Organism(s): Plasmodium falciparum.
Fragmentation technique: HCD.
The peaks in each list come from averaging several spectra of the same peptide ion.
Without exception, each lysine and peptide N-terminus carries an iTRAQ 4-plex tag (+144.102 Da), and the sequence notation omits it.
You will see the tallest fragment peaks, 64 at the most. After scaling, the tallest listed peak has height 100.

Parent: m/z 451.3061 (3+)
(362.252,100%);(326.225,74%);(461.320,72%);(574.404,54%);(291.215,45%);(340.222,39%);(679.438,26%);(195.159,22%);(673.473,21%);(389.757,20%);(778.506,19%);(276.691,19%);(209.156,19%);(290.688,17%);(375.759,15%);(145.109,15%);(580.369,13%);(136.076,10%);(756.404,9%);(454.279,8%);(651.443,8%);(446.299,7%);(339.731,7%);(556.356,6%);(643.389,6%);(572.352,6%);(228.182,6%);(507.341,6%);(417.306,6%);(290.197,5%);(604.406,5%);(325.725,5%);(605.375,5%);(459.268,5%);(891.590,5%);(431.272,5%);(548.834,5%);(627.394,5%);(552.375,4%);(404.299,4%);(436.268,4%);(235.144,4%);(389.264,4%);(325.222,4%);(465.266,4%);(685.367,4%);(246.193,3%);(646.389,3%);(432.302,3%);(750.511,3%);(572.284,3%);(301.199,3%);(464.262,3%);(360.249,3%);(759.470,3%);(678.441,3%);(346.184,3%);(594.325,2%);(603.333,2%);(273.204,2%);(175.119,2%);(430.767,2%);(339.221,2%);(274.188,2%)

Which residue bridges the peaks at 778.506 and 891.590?
Observed difference: 113.084. Matching residue: leucine or isoleucine (L/I). Residue mass: 113.084.

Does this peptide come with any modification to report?
No, none to report.

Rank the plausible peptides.
KYVVLVAK - 99%

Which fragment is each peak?
291.22 (y1), 362.25 (y2), 461.32 (y3), 574.40 (y4), 673.47 (y5), 417.31 (b1), 209.16 (b1++), 580.37 (b2), 290.69 (b2++), 679.44 (b3), 340.22 (b3++), 778.51 (b4), 389.76 (b4++), 891.59 (b5), 446.30 (b5++), 273.20 (y1-H2O), 274.19 (y1-NH3), 552.38 (a2), 651.44 (a3), 750.51 (a4), 136.08 (imm Y), 145.11 (cleaved tag)